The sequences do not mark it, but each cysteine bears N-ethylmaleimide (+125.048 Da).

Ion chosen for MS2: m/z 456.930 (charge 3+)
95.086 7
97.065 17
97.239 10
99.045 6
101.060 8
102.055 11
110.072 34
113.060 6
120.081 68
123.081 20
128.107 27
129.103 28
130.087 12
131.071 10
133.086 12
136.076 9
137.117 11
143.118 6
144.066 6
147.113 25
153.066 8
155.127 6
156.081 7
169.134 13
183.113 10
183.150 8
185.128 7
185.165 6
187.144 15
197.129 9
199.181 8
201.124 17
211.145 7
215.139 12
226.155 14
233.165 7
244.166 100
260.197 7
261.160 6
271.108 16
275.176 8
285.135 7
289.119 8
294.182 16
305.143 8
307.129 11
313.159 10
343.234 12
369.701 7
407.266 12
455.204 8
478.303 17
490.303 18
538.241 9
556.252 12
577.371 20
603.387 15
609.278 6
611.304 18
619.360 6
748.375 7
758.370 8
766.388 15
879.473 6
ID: (ac)-AGFHTPLLFVPK
Confidence in the match: medium
Runners-up: none
Measured neutral mass: 1367.768 Da
What each peak is: imm. H (110.072), imm. F (120.081), y1-H2O (129.103), y1-NH3 (130.087), y1 (147.113), b2-H2O (153.066), int. VP-CO (169.134), int. PL-CO (183.150), int. VP (197.129), int. PL (211.145), y2-H2O (226.155), int. LF-CO (233.165), y2 (244.166), int. LF (261.160), int. FH (285.135), y3 (343.234), y7(2+) (407.266), b4 (455.204), y4 (490.303), b5-H2O (538.241), b5 (556.252), y5 (603.387), y11-H2O(2+) (619.360), b7-H2O (748.375), b7 (766.388), b8 (879.473)

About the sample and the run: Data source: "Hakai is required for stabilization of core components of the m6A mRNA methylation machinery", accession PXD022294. Sample origin: Drosophila melanogaster. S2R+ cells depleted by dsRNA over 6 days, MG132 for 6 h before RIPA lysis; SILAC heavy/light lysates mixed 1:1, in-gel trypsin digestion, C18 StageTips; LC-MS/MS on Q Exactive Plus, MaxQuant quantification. The sample: strain: S2R+; material: cells; silac mix: Hakai knockdown (heavy) vs lacZ control knockdown (light), forward. Digestion protease: trypsin. The measurements used Q Exactive Plus as the mass spectrometer and HCD for fragmentation.